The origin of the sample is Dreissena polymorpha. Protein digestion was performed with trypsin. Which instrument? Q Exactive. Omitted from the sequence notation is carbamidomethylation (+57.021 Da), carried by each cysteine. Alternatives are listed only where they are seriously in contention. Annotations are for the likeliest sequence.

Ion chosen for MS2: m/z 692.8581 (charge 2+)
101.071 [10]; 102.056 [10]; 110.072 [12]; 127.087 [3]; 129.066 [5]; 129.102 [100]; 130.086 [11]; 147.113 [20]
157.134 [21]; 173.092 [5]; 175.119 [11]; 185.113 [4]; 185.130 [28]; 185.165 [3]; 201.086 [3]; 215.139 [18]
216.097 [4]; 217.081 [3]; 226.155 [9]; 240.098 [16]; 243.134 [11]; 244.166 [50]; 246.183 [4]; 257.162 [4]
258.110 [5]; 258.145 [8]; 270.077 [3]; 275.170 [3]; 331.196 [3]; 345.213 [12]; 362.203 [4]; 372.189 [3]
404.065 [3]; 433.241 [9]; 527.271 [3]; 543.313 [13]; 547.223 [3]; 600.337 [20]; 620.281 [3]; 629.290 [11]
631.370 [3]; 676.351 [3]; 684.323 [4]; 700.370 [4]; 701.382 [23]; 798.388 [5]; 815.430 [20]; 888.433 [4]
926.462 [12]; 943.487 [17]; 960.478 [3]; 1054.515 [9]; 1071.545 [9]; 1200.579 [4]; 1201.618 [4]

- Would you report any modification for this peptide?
  No.

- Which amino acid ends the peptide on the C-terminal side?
  Lysine, i.e. K.

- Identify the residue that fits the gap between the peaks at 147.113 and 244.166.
  The match is proline (P): gap 97.053, residue mass 97.053.

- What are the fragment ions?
  147.113 = y1 +K; 244.166 = y2 +P; 345.213 = y3 +T; 543.313 = y5 +PT; 600.337 = y6 +G; 701.382 = y7 +T; 815.430 = y8 +N; 943.487 = y9 +Q; 1071.545 = y10 +Q; 1200.579 = y11 +E; 185.130 = b2 +LA; 684.323 = b6; 129.102 = y1-H2O; 130.086 = y1-NH3; 226.155 = y2-H2O; 798.388 = y8-NH3; 926.462 = y9-NH3; 1054.515 = y10-NH3; 527.271 = y10-H2O(2+); 157.134 = a2; 173.092 = int AE-CO; 201.086 = int AE; 216.097 = int NT; 240.098 = int EQ-H2O; 258.110 = int EQ; 101.071 = imm. Q; 102.056 = imm. E

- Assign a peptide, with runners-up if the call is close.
  LAEQQNTGPTTPK (confidence 99%)

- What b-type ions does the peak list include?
  b2 and b6.